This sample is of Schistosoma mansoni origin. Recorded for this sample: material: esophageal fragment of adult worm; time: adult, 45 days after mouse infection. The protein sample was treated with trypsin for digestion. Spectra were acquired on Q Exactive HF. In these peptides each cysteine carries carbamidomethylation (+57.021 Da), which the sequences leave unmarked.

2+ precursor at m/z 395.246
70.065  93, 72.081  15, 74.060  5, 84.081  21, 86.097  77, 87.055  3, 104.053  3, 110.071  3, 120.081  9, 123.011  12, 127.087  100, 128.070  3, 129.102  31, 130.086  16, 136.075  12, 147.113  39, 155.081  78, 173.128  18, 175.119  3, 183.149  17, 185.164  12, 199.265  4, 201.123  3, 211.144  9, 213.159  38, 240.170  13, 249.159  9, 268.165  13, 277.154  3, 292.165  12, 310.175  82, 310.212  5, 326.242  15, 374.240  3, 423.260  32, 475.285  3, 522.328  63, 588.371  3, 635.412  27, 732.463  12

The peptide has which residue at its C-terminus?
That is lysine (K).

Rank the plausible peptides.
1. GPIVIYK | 99%

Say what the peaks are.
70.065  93 [imm(P)], 72.081  15 [imm(V)], 74.060  5 [none], 84.081  21 [imm(K-NH3)], 86.097  77 [imm(L/I)], 87.055  3 [none], 104.053  3 [none], 110.071  3 [none], 120.081  9 [none], 123.011  12 [none], 127.087  100 [a2], 128.070  3 [none], 129.102  31 [y1-H2O], 130.086  16 [y1-NH3], 136.075  12 [imm(Y)], 147.113  39 [y1], 155.081  78 [b2], 173.128  18 [none], 175.119  3 [none], 183.149  17 [internal-PI-CO], 185.164  12 [internal-IV-CO], 199.265  4 [none], 201.123  3 [none], 211.144  9 [internal-PI], 213.159  38 [internal-IV], 240.170  13 [a3], 249.159  9 [internal-IY-CO], 268.165  13 [b3], 277.154  3 [internal-IY], 292.165  12 [y2-H2O], 310.175  82 [y2], 310.212  5 [internal-PIV], 326.242  15 [internal-IVI], 374.240  3 [none], 423.260  32 [y3], 475.285  3 [none], 522.328  63 [y4], 588.371  3 [none], 635.412  27 [y5], 732.463  12 [y6]

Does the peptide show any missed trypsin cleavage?
The peptide contains none.